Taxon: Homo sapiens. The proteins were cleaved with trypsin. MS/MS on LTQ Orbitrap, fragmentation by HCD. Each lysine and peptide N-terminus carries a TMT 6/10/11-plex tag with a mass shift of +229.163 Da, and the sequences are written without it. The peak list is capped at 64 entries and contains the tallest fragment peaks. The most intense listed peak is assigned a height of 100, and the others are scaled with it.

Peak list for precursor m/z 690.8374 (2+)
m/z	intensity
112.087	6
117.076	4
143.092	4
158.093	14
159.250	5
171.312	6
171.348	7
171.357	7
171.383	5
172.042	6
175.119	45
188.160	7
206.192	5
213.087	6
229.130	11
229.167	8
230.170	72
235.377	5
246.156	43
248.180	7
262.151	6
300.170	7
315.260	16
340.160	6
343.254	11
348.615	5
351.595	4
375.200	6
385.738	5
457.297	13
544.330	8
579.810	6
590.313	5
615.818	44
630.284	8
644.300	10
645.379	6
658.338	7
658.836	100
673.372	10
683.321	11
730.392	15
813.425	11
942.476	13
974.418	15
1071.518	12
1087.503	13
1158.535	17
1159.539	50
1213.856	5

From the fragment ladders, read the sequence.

The precursor appears at m/z 690.8374 with charge 2+; its neutral mass is 1379.660 Da.

y series read C-terminus first; origin at water plus a proton (19.018):
y1 175.119: +156.101 = R
y2 246.156: +71.037 = A
y3 375.200: +129.044 = E
The whole peptide (MH+) lies 1005.47 above the last y ion, matching a gap of unknown composition

Beginning at a proton (1.007), read the b ions from the N-terminus:
b1 343.254: +342.247 = L/I with the terminal +229.16
b2 457.297: +114.043 = N
b3 544.330: +87.033 = S
b4 673.372: +129.042 = E
b5 730.392: +57.020 = G

The complement of y 375.200 lies 276.08 from b 730.392: a gap (could be E + M(+15.99), in either order)

Sequence with mass gaps: LNSEG[276.08]EAR. Any L could be I.

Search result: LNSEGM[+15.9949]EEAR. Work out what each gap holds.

276.08 Da is M[+15.9949]E, whose residues add up to 276.078.
The whole peptide comes to 1379.655 Da, against 1379.660 measured.

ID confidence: confident, 99%
Annotated peaks: 112.087 R-NH3 immonium | 158.093 y1-NH3 | 175.119 y1 | 229.130 y2-NH3 | 230.170 cleaved tag | 246.156 y2 | 315.260 a1 | 343.254 b1 | 375.200 y3 | 457.297 b2 | 544.330 b3 | 644.300 y6-CH4SO | 645.379 a4 | 658.836 prec-CH4SO(2+) | 673.372 b4 | 730.392 b5 | 813.425 b6-CH4SO | 942.476 b7-CH4SO | 974.418 y9-CH4SO | 1071.518 b8-CH4SO